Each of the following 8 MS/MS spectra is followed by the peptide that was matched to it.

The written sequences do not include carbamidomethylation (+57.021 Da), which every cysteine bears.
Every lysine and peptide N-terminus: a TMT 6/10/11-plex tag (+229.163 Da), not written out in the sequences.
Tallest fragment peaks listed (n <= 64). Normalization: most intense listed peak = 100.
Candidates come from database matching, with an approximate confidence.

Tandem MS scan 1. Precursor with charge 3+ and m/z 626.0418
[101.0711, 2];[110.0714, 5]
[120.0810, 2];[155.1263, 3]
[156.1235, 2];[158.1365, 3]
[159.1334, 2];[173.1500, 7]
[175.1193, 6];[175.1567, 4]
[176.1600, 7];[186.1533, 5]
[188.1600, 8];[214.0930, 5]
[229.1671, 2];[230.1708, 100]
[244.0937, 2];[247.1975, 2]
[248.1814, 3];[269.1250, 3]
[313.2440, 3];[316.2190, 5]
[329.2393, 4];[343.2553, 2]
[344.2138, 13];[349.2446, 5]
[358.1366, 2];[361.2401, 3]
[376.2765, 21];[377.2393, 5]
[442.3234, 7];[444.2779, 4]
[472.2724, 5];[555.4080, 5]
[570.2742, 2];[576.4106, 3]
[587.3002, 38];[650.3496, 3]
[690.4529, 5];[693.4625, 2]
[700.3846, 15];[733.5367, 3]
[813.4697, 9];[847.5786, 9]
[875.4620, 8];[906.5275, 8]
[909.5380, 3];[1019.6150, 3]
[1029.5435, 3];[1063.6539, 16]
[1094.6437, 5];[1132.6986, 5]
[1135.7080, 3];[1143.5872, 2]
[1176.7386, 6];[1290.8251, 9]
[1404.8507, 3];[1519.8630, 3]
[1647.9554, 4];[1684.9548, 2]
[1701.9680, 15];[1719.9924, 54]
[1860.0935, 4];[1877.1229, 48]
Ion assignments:
m/z 230.1708: whole tag
m/z 587.3002: b3
m/z 376.2765: y1
m/z 1063.6539: y5
m/z 700.3846: b4
m/z 344.2138: b1
m/z 847.5786: y3
m/z 813.4697: b5
m/z 1176.7386: y6
m/z 472.2724: b2
m/z 316.2190: a1
m/z 444.2779: a2
m/z 1404.8507: y8
m/z 733.5367: y2
m/z 1029.5435: b7
m/z 1143.5872: b8
m/z 570.2742: b3-NH3
m/z 101.0711: imm. Q
Peptide candidates:
* NQDLISENKK 99%
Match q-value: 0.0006 | Source protein: Transport and Golgi organization protein 1 homolog (MIA3, Q5JRA6) | Taxon: Homo sapiens

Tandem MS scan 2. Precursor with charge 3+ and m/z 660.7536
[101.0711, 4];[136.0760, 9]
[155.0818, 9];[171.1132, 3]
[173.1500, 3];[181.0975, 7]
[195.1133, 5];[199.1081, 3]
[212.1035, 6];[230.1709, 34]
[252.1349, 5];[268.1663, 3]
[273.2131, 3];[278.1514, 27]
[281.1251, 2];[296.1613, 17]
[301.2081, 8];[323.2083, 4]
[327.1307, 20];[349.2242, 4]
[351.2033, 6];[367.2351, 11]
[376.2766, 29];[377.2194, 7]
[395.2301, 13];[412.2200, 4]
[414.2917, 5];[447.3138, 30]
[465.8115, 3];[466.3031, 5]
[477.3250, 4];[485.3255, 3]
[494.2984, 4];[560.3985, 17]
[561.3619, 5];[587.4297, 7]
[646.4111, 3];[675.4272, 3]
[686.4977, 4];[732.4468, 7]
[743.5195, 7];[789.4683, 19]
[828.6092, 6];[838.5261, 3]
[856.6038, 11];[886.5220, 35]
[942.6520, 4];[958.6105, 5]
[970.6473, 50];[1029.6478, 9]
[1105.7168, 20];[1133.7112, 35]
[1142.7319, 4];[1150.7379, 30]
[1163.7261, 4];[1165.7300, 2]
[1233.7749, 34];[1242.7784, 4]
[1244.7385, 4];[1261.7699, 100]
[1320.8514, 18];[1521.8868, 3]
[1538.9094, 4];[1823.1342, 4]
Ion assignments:
m/z 230.1709: whole tag
m/z 376.2766: y1
m/z 1029.6478: b7
m/z 301.2081: b1
m/z 561.3619: y8++
m/z 958.6105: b6
m/z 477.3250: y2
m/z 1142.7319: b8
m/z 838.5261: y5
m/z 273.2131: a1
Peptide candidates:
* AGKSGVAITFLTK 90%
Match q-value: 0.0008 | Source protein: Probable ATP-dependent RNA helicase DDX23 (DDX23, Q9BUQ8) | Taxon: Homo sapiens

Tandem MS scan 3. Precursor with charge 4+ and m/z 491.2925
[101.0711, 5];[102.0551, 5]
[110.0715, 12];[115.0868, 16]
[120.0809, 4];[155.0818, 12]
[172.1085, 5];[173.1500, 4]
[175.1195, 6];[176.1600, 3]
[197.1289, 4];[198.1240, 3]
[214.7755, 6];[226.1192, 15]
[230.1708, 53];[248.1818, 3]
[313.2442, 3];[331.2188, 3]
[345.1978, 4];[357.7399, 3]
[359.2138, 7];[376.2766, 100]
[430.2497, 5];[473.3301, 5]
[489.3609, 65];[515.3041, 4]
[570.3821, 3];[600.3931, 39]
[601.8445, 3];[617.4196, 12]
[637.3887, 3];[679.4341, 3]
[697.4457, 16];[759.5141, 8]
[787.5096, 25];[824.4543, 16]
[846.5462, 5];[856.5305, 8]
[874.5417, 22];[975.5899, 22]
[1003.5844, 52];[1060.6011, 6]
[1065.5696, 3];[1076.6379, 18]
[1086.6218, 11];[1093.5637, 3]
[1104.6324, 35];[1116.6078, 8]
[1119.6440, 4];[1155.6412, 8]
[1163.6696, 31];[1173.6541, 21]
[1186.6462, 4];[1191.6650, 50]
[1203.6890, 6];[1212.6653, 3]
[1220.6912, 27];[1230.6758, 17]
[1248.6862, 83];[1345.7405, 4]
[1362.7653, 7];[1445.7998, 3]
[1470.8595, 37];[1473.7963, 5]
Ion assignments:
m/z 376.2766: y1
m/z 1248.6862: b8
m/z 489.3609: y2
m/z 230.1708: whole tag
m/z 1003.5844: b5
m/z 1191.6650: b7
m/z 600.3931: y3-NH3
m/z 1104.6324: b6
m/z 1163.6696: a7
m/z 1220.6912: a8
m/z 787.5096: b3
m/z 874.5417: b4
m/z 975.5899: a5
m/z 1173.6541: b7-H2O
m/z 1076.6379: a6
m/z 1230.6758: b8-H2O
m/z 697.4457: y4-NH3
m/z 226.1192: internal-PQ
m/z 617.4196: y3
m/z 155.0818: internal-GP
m/z 1086.6218: b6-H2O
m/z 759.5141: a3
m/z 856.5305: b4-H2O
m/z 359.2138: b1
m/z 102.0551: imm. E
m/z 101.0711: imm. Q
m/z 430.2497: b2
m/z 846.5462: a4
m/z 1473.7963: b10
m/z 1345.7405: b9
m/z 357.7399: y4++
m/z 198.1240: internal-PQ-CO
m/z 1445.7998: a10
m/z 331.2188: a1
Peptide candidates:
* EAKSETSGPQIK 99%
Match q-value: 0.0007 | Source protein: Nuclear migration protein nudC (NUDC, Q9Y266) | Taxon: Homo sapiens

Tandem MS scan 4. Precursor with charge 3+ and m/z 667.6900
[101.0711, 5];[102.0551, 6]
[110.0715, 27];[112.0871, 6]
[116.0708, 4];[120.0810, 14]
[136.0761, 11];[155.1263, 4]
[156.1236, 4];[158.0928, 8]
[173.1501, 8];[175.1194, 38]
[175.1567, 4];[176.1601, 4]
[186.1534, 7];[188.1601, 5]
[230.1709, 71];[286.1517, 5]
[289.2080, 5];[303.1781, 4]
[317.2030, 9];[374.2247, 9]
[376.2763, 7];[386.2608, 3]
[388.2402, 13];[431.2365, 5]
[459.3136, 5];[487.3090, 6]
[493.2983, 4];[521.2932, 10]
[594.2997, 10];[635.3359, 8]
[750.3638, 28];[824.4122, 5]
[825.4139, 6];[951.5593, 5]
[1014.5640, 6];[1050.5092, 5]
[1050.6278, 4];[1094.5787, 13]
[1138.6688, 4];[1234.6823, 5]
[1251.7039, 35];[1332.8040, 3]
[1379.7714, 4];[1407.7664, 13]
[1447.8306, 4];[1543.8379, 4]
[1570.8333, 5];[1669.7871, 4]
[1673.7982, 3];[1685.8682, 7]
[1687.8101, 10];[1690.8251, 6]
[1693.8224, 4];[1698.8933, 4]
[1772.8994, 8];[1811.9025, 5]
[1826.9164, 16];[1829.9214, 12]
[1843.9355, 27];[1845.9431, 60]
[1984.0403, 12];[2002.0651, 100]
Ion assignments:
m/z 230.1709: whole tag
m/z 175.1194: y1
m/z 1251.7039: y8
m/z 750.3638: b5
m/z 120.0810: imm. F
m/z 1407.7664: b9
m/z 136.0761: imm. Y
m/z 594.2997: y4
m/z 521.2932: b3
m/z 317.2030: b1
m/z 374.2247: b2
m/z 635.3359: b4
m/z 158.0928: y1-NH3
m/z 112.0871: imm. R-NH3
m/z 286.1517: y2-NH3
m/z 1234.6823: y8-NH3
m/z 289.2080: a1
m/z 951.5593: y5
m/z 101.0711: imm. Q
m/z 431.2365: y3
m/z 1570.8333: b10
m/z 1050.5092: b8
m/z 303.1781: y2
m/z 493.2983: a3
m/z 1698.8933: b11
m/z 1050.6278: y6
m/z 1379.7714: a9
Peptide candidates:
* SGFNDNSVKYQQR 99%
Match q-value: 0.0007 | Source protein: 5'-3' exoribonuclease 1 (XRN1, Q8IZH2) | Taxon: Homo sapiens

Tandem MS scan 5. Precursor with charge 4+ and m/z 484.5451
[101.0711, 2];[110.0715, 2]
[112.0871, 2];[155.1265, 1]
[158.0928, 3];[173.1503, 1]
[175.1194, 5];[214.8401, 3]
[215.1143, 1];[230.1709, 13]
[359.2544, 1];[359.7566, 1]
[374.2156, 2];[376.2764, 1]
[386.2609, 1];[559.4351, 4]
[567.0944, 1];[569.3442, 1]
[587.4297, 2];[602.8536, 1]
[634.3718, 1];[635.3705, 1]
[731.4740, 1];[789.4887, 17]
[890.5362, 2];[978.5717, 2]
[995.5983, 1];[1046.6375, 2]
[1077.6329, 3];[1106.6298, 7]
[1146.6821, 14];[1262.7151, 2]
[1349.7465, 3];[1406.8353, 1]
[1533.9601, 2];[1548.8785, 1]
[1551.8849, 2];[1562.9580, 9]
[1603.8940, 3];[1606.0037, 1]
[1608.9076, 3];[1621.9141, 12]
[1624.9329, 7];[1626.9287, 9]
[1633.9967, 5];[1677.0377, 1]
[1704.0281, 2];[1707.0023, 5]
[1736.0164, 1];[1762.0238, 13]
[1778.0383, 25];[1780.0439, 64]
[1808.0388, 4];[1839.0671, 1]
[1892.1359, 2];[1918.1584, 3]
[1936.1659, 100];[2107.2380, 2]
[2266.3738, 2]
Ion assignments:
m/z 789.4887: b3
m/z 1146.6821: y9
m/z 230.1709: whole tag
m/z 175.1194: y1
m/z 559.4351: a1
m/z 158.0928: y1-NH3
m/z 374.2156: y4
m/z 1704.0281: b10
m/z 587.4297: b1
m/z 890.5362: b4
m/z 101.0711: imm. Q
m/z 112.0871: imm. R-NH3
m/z 731.4740: y5
m/z 215.1143: y2-NH3
m/z 602.8536: b7++
Peptide candidates:
* KSDTSQVKAAGR 90%
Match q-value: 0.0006 | Source protein: Cation-independent mannose-6-phosphate receptor (IGF2R, P11717) | Taxon: Homo sapiens

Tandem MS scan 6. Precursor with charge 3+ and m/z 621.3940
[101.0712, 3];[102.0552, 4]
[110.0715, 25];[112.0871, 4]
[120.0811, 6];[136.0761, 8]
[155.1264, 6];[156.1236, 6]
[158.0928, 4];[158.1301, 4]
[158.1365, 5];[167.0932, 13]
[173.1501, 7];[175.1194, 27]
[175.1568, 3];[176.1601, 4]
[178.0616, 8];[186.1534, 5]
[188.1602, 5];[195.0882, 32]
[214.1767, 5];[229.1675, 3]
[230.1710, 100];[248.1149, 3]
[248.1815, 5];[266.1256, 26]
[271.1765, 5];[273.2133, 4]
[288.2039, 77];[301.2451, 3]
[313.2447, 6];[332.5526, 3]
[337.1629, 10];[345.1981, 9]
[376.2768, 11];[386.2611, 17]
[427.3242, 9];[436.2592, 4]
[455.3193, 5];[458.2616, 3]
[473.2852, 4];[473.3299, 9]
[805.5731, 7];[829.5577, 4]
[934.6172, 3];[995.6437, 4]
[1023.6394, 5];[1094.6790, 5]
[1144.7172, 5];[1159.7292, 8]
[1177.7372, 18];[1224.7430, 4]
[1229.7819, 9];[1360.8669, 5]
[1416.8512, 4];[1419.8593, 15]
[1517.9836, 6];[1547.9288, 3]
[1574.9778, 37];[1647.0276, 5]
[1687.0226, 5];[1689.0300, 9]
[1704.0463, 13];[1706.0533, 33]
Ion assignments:
m/z 230.1710: whole tag
m/z 288.2039: y2
m/z 1574.9778: b8
m/z 175.1194: y1
m/z 345.1981: b1
m/z 1517.9836: y9
m/z 271.1765: y2-NH3
m/z 158.0928: y1-NH3
m/z 112.0871: imm. R-NH3
Peptide candidates:
* DLKTVSKDLR 90%
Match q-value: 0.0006 | Source protein: DENN domain-containing protein 4C (DENND4C, Q5VZ89) | Taxon: Homo sapiens

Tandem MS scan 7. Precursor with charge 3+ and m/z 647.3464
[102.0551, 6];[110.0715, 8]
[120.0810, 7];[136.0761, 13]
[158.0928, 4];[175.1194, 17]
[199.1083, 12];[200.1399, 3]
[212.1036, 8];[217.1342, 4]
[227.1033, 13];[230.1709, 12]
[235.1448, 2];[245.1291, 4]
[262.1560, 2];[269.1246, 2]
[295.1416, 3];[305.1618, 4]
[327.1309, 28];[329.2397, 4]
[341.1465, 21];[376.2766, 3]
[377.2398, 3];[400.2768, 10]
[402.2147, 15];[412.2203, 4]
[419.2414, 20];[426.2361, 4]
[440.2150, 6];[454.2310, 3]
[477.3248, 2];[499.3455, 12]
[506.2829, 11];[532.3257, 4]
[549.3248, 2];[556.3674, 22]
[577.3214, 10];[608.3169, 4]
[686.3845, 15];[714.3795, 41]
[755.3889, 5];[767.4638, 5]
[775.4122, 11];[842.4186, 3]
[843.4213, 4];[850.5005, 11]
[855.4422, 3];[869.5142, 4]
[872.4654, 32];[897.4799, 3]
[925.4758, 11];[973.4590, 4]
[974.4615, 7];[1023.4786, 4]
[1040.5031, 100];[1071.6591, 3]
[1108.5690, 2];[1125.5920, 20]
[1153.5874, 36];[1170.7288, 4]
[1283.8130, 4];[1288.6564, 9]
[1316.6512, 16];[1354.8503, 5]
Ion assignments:
m/z 556.3674: b4
m/z 175.1194: y1
m/z 136.0761: imm. Y
m/z 499.3455: b3
m/z 230.1709: whole tag
m/z 850.5005: b7-H2O
m/z 400.2768: b2
m/z 120.0810: imm. F
m/z 755.3889: y6
m/z 767.4638: b6
m/z 329.2397: b1
m/z 158.0928: y1-NH3
m/z 973.4590: y8
m/z 608.3169: y5
m/z 842.4186: y7
Peptide candidates:
* VAVGPNTVMSFYNGVR 99%
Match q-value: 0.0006 | Source protein: Histone-lysine N-methyltransferase SETD7 (SETD7, Q8WTS6) | Taxon: Homo sapiens

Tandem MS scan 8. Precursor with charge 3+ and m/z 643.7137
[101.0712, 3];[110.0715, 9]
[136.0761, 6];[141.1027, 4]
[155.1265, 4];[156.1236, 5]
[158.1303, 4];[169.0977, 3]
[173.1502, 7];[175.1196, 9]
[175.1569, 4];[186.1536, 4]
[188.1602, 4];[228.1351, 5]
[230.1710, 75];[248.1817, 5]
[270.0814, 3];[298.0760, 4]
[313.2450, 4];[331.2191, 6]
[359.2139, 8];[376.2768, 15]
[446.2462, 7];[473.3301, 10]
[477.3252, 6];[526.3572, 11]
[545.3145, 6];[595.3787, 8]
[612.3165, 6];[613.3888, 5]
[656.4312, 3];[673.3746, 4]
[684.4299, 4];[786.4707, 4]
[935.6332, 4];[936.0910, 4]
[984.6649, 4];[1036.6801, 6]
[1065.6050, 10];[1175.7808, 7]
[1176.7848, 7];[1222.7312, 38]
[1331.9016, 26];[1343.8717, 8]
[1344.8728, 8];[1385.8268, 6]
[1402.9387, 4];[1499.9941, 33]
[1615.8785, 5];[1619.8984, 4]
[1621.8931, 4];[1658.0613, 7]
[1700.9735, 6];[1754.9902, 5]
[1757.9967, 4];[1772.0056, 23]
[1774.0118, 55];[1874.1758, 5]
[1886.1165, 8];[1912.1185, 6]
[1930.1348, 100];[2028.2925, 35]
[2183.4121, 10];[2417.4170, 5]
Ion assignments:
m/z 230.1710: whole tag
m/z 376.2768: y1
m/z 359.2139: b1
m/z 446.2462: b2
m/z 331.2191: a1
m/z 136.0761: imm. Y
m/z 1036.6801: y5
m/z 477.3252: y2
m/z 545.3145: b3
m/z 673.3746: b4
m/z 935.6332: y4
m/z 101.0712: imm. Q
Peptide candidates:
* ESVQGYTTKTK 90%
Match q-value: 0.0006 | Source protein: Ubiquitin carboxyl-terminal hydrolase 10 (USP10, Q14694) | Taxon: Homo sapiens

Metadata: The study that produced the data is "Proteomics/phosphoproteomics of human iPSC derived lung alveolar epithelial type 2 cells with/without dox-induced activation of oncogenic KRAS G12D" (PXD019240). Sample organism: Homo sapiens. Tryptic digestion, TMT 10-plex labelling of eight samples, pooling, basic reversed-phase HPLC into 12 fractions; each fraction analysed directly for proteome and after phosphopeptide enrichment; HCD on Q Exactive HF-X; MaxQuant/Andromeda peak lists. Enzyme used for proteolysis: trypsin. The measurements were made on Q Exactive HF-X. Peaks come from MaxQuant's processed lists, in which most multiply charged fragments are given as 1+.